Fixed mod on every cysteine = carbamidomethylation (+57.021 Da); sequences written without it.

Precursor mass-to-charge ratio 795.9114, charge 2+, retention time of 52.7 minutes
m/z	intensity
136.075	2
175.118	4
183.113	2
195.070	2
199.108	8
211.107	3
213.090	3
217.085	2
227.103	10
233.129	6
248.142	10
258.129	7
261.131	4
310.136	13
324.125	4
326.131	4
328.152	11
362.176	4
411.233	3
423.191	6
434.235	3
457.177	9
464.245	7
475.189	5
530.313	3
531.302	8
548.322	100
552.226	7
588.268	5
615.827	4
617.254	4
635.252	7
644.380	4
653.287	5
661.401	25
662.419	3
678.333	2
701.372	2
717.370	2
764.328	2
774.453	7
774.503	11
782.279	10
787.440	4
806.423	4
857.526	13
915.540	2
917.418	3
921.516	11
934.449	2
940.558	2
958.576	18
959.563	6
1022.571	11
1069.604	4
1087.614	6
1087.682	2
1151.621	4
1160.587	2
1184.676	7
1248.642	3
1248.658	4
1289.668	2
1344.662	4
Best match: QVDPETM(ox)LLPYLR
Posterior probability: 99%
Formula: C71H115N17O22S
Precursor mass error: -2.6 ppm
Matched intensity: 55%
Bond coverage: 7 of 12
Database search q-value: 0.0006
Neutral mass: 1589.808 Da
Order not fixed by the main ion series: Q1-D3, M7-L8, P10-L12
Fragment assignments: {"136.075": "Imm-Y", "175.118": "y1", "199.108": "int(PE-CO)", "211.107": "b2-NH3", "227.103": "int(PE)", "326.131": "b3-NH3", "362.176": "int(TM(ox)L)", "423.191": "b4-NH3", "434.235": "y3-NH3", "531.302": "y4-NH3", "548.322": "y4", "552.226": "b5-NH3", "588.268": "int(PETM(ox)L)", "615.827": "y10-H2O^2+", "644.380": "y5-NH3", "653.287": "b6-NH3", "661.401": "y5", "857.526": "y7-CH4SO", "921.516": "y7", "1022.571": "y8", "1087.614": "y9-CH4SO", "1151.621": "y9", "1248.658": "y10"}

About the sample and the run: Organism(s): Oryctolagus cuniculus. The sample: strain: paternal line R; material: seminal plasma; extract: 1D SDS-PAGE gel slices, in-gel trypsin digest. The enzyme used for digestion was trypsin. Spectra were acquired on TripleTOF 5600.